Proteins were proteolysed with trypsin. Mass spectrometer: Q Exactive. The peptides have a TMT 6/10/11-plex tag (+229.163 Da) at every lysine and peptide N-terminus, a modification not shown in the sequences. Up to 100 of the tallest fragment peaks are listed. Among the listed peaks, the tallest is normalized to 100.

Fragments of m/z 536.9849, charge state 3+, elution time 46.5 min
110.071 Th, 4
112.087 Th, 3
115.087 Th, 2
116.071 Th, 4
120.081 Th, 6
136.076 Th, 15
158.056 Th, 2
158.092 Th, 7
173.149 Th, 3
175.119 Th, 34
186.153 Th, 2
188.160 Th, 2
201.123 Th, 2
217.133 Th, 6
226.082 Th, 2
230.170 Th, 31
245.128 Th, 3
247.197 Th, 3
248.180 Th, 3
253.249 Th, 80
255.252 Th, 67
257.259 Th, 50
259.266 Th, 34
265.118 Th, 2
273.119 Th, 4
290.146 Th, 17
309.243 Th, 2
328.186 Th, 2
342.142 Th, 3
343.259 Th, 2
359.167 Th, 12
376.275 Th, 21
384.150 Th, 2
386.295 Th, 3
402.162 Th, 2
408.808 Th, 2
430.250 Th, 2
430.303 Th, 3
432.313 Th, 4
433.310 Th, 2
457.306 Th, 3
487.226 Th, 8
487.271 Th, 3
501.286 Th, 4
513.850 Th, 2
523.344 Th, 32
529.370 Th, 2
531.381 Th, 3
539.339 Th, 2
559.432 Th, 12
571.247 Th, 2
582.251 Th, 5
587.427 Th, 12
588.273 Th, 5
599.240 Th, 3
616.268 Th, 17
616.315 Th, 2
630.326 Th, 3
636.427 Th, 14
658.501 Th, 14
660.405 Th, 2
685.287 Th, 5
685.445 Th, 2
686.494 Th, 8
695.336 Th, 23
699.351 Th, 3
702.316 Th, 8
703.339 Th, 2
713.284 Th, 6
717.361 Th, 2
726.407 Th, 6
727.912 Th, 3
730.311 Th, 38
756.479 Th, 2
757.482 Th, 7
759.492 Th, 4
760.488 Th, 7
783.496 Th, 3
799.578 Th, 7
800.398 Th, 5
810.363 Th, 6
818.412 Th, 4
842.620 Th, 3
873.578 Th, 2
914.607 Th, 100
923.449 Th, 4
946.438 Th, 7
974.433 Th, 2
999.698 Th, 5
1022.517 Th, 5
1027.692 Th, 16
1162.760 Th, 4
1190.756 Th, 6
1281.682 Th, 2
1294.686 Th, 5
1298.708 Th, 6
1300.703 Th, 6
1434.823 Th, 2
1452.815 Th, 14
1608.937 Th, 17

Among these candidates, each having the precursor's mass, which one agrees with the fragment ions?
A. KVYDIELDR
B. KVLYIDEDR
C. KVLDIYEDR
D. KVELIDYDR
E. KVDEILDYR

C
The b and y ion matches total 9 for A, 11 for B, 15 for C, 8 for D and 6 for E.

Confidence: confident, 99%
Fragment annotation: y1+ (175.119); y2+ (290.146); y4+ (582.251); y5+ (695.336); y6+ (810.363); y7+ (923.449); y8+ (1022.517); b1+ (587.427); b2+ (686.494); b3+ (799.578); b4+ (914.607); b5+ (1027.692); b6+ (1190.756); b7++ (660.405); b8+ (1434.823); y1-NH3+ (158.092); y2-NH3+ (273.119); y3-NH3+ (402.162); a1+ (559.432); a2+ (658.501); a5+ (999.698); a6+ (1162.760); precursor+ (1608.937); internal VLD (328.186); Imm-R-NH3 (112.087); Imm-Y (136.076); intact tag (230.170)